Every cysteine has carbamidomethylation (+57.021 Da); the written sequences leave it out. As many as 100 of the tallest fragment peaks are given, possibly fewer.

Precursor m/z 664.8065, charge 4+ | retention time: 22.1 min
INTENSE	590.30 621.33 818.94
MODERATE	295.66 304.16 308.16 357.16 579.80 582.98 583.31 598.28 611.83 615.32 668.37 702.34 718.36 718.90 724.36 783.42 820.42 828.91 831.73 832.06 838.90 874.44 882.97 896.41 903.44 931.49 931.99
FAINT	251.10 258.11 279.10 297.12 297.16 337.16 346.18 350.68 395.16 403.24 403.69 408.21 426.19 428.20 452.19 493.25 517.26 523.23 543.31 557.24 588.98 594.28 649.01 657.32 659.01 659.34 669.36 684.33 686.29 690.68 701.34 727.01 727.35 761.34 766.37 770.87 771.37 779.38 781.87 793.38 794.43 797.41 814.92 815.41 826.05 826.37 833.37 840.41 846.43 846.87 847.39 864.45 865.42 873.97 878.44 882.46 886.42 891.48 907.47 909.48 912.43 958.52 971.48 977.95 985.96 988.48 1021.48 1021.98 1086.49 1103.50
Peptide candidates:
1) YDAQHAFFNDTRPEVYSPDNAAK [0.99]
Molecular formula: C118H166N32O39 | Calculated monoisotopic mass: 2655.1990 Da | Precursor error: -0.8 ppm | Explained intensity: 21% | Source protein: Dienelactone hydrolase family protein (MXAN_6883, Q1CX75) | Position in protein: 188-210 | Taxon: Myxococcus xanthus | Residues the ladder does not order: A3-Q4, H5-A6, T11-E14, P18-K23
Fragment assignments:
a(2): 251.10
b(2): 279.10
y(6)²⁺: 308.16
y(6)-NH3: 598.28
y(6): 615.32
y(7)-H2O: 684.33
b(6): 686.29
y(7): 702.34
y(13)²⁺: 724.36
y(19)³⁺: 727.01
y(14)²⁺: 781.87
y(21)³⁺: 793.38
y(22)³⁺: 831.73
y(22)³⁺ isotope: 832.06
b(7): 833.37
y(15)²⁺: 838.90
b(14)²⁺: 846.87
y(8)-H2O: 847.39
y(8): 865.42
b(15)²⁺: 896.41
y(16)-H2O²⁺: 903.44
y(16)²⁺: 912.43
b(16)²⁺: 977.95
y(17)²⁺: 985.96
b(17)²⁺: 1021.48
b(17)²⁺ isotope: 1021.98
Probable co-eluting peptide: MPQAETLPQITPRPEER, 3+, precursor 665.01. Ions: y(2) 304.16, b(3) 357.16, b(4) 428.20, b(5) 557.24, b(7) 771.37, y(6) 783.42

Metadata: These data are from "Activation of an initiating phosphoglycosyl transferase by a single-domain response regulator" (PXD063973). The sample analysed here came from Myxococcus xanthus DK 1622. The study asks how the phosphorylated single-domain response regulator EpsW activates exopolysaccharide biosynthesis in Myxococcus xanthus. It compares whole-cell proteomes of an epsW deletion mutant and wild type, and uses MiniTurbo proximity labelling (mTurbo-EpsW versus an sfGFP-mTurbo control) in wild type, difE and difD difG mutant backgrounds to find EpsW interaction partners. Sample details: strain: DK1622 background; material: cells. Proteolysis was carried out with trypsin. Spectra were recorded on Orbitrap Exploris 480 using HCD fragmentation.